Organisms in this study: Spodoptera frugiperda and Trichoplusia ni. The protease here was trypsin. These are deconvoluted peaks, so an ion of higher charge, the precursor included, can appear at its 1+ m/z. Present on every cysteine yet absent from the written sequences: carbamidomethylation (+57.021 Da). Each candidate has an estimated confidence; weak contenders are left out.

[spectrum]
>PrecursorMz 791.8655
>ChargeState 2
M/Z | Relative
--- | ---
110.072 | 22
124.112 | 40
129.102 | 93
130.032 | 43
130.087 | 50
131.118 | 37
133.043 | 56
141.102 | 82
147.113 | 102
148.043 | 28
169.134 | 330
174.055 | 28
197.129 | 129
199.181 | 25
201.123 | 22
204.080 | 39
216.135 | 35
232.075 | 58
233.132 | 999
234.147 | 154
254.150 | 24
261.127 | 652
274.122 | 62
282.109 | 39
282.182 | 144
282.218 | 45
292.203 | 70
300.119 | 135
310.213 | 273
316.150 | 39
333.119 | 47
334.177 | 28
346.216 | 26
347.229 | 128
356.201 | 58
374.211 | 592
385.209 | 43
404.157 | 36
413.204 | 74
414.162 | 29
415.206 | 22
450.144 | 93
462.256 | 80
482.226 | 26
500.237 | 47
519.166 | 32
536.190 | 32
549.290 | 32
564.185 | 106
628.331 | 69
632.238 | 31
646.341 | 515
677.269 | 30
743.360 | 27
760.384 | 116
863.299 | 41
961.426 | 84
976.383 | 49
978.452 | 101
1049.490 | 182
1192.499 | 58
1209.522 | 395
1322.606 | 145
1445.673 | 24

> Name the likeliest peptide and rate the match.
M[Oxidation]LICAW[Dioxidation]NPSDLSK
Est. probability: 0.90

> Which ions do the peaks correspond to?
129.102	y1-18
130.087	y1-17
133.043	imm C(cam)
147.113	y1
197.129	b2-64
201.123	internal LS
204.080	internal CA-28
216.135	y2-18
232.075	internal CA
233.132	a2
234.147	y2
261.127	b2
274.122	internal IC
282.109	internal PSD-18
300.119	internal PSD
310.213	b3-64
316.150	internal SDL
333.119	internal W[Dioxidation]N
346.216	a3
347.229	y3
356.201	b3-18
374.211	b3
404.157	internal AW[Dioxidation]N
413.204	internal PSDL
414.162	internal NPSD
450.144	internal CAW[Dioxidation]
462.256	y4
500.237	internal PSDLS
549.290	y5
564.185	internal CAW[Dioxidation]N
628.331	y6-18
646.341	y6
743.360	y7-17
760.384	y7
961.426	y8-17
978.452	y8
1049.490	y9
1192.499	y10-17
1209.522	y10
1322.606	y11